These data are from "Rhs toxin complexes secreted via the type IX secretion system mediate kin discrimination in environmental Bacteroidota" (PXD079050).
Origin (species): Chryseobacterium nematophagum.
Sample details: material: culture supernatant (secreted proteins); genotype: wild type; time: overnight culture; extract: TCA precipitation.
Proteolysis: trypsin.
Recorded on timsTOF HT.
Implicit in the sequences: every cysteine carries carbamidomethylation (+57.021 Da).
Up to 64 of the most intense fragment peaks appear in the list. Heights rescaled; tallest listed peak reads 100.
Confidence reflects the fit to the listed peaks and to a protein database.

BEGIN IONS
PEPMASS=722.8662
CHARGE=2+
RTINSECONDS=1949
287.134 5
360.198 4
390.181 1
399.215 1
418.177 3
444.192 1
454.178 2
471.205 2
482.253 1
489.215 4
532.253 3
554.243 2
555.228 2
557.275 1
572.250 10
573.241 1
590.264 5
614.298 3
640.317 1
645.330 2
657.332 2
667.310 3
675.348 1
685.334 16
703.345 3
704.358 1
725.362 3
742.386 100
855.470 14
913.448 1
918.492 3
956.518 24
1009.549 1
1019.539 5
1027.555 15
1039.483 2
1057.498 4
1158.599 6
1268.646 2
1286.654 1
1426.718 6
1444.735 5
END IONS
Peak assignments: 360.198 is y3, 532.253 is y5, 645.330 is y6, 742.386 is y7, 855.470 is y8, 956.518 is y9, 1027.555 is y10, 1158.599 is y11, 1286.654 is y12, 287.134 is b3, 418.177 is b4, 489.215 is b5, 590.264 is b6, 703.345 is b7, 725.362 is y7-NH3, 1009.549 is y10-H2O, 1268.646 is y12-H2O, 471.205 is b5-H2O, 572.250 is b6-H2O, 573.241 is b6-NH3, 685.334 is b7-H2O, 390.181 is a4, 675.348 is a7
Best match: TGQMATIPIGDQGR (prob. 99%)
PTMs: none
Precursor error: +2.7 ppm
Matched intensity: 83%
Backbone bonds with an ion: 9 of 13